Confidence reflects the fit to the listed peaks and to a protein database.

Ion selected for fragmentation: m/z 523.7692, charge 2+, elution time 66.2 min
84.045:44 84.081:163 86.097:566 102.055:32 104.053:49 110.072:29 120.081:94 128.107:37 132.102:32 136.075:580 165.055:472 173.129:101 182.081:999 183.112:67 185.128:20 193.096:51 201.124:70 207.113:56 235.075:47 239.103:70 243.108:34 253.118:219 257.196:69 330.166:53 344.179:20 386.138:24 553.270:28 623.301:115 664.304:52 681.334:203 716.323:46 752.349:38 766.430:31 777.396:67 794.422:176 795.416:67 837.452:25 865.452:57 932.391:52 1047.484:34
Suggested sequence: KFYNAGLAY [95%]
Bond coverage: 4 of 8
Organism: Homo sapiens
Observed mass: 1045.524 Da
Peaks accounted for: 84.081 = K-NH3 immonium | 86.097 = L/I immonium | 120.081 = F immonium | 136.075 = Y immonium | 182.081 = y1 | 185.128 = internal LA | 243.108 = internal NAG | 253.118 = y2 | 553.270 = b4 | 664.304 = b6-NH3 | 681.334 = b6 | 777.396 = b7-NH3 | 794.422 = b7 | 865.452 = b8

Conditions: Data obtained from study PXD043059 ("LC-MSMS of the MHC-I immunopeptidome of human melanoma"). Sample: Homo sapiens. These are peptides measured without any protease digest. Data were collected on orbitrap.